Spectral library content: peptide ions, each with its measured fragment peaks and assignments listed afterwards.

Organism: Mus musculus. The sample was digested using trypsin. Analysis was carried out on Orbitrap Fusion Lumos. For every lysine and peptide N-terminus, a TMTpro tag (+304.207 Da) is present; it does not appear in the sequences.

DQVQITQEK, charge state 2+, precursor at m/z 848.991
(1679.953; 14) / (1542.824; 32) / (1540.827; 33) / (1539.826; 16) / (1536.809; 25) / (1535.834; 11)
(1523.832; 11) / (1512.817; 20) / (1507.800; 10) / (1496.792; 7) / (1481.771; 7) / (1356.693; 9)
(1264.700; 12) / (1218.629; 31) / (1165.637; 17) / (1136.781; 8) / (1094.556; 7) / (1086.557; 10)
(1050.608; 27) "y6" / (1033.588; 14) "y6-NH3" / (989.558; 9) "b6" / (922.551; 10) "y5" / (888.510; 31) "b5" / (860.512; 7) "a5"
(817.467; 9) / (809.468; 34) "y4" / (785.482; 100) / (775.427; 41) "b4" / (747.431; 14) "a4" / (717.360; 6)
(708.421; 23) "y3" / (647.368; 66) "b3" / (620.322; 8) / (594.378; 12) / (587.383; 69) / (559.389; 12)
(532.341; 24) / (518.324; 9) / (512.417; 7) / (504.343; 9) / (479.351; 58) / (451.319; 22) "y1"
(436.824; 6) / (433.272; 71) / (432.277; 7) / (418.296; 10) / (416.320; 12) / (407.218; 6)
(406.258; 6) / (405.278; 16) / (388.288; 20) / (333.245; 16) / (323.224; 16) / (322.240; 6)
(319.194; 6) / (305.214; 43) "intact tag" / (258.201; 16) / (248.194; 8) / (232.177; 10) / (230.170; 45)
(178.304; 15) / (175.118; 18) / (161.182; 42) / (154.159; 44)
Chance of being right: 0.95

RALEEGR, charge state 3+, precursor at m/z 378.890
(974.517; 33) / (956.491; 13) / (875.526; 6) / (818.416; 8) / (813.418; 11) / (800.401; 5)
(774.478; 9) "b4" / (748.402; 6) / (746.484; 9) "a4" / (743.382; 7) / (720.407; 5) / (715.388; 8)
(684.330; 9) / (674.345; 94) "y6" / (656.334; 7) "y6-H2O" / (645.440; 12) "b3" / (628.409; 9) "b3-NH3" / (614.340; 8)
(603.308; 43) "y5" / (562.340; 16) / (515.325; 39) "b2-NH3" / (490.225; 54) "y4" / (487.331; 11) / (487.262; 14)
(472.214; 17) "y4-H2O" / (459.333; 11) / (451.319; 13) / (444.288; 52) / (442.272; 8) / (420.277; 16)
(416.294; 5) / (406.214; 11) / (361.183; 52) "y3" / (352.722; 5) / (344.156; 6) "y3-NH3" / (343.172; 10) "y3-H2O"
(338.235; 23) / (326.145; 10) / (322.240; 30) / (314.171; 5) "int. ALE" / (305.214; 44) "intact tag" / (304.230; 5)
(259.091; 5) "int. EE" / (252.682; 7) / (243.134; 5) "int. LE" / (241.081; 8) "int. EE-H2O" / (232.140; 100) "y2" / (215.126; 8)
(215.113; 28) "y2-NH3" / (197.103; 5) / (185.128; 9) "int. AL" / (175.119; 48) "y1" / (172.108; 12) / (158.092; 52) "y1-NH3"
(157.133; 13) "int. AL-CO" / (157.108; 5) "y1-H2O" / (140.082; 6) / (120.069; 6) / (116.068; 26) / (115.086; 29)
(115.052; 6) / (113.071; 9) / (112.087; 25) "Imm-R-NH3" / (110.071; 18)
Chance of being right: 0.95

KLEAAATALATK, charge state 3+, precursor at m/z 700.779
(2082.307; 7) / (1944.194; 44) / (1940.186; 66) / (1922.168; 9) / (1833.747; 6) / (1790.074; 16)
(1786.068; 10) / (1780.054; 13) / (1779.024; 6) / (1641.512; 7) / (1548.956; 27) "b10" / (1477.923; 39) "b9"
(1393.852; 6) / (1364.837; 100) "b8" / (1346.830; 51) "b8-H2O" / (1293.799; 73) "b7" / (1192.752; 92) "b6" / (1192.734; 9)
(1161.719; 17) / (1121.716; 67) "b5" / (1121.694; 18) / (1112.561; 7) / (1093.717; 10) "a5" / (1050.678; 50) "b4"
(1050.653; 15) "y8" / (1032.614; 8) / (979.642; 36) "b3" / (979.613; 17) "y7" / (974.513; 6) / (970.094; 15)
(964.594; 8) / (956.695; 6) / (935.082; 6) / (908.572; 25) "y6" / (807.525; 29) "y5" / (736.488; 35) "y4"
(682.420; 7) / (675.397; 21) / (660.909; 7) / (638.398; 24) "b7-H2O²⁺" / (623.404; 89) "y3" / (566.347; 6)
(552.366; 69) "y2" / (541.174; 5) / (522.356; 7) / (451.319; 71) "y1" / (444.496; 6) / (425.805; 12) "b2²⁺"
(418.298; 9) / (388.288; 9) / (384.202; 10) / (369.265; 5) "b1²⁺" / (358.213; 5) / (323.224; 9)
(305.214; 25) "intact tag" / (301.520; 6) / (287.379; 5) / (274.393; 6) / (246.982; 5) / (233.180; 13)
(230.170; 36) / (178.165; 6) / (120.080; 5) / (110.071; 11)
Chance of being right: 0.99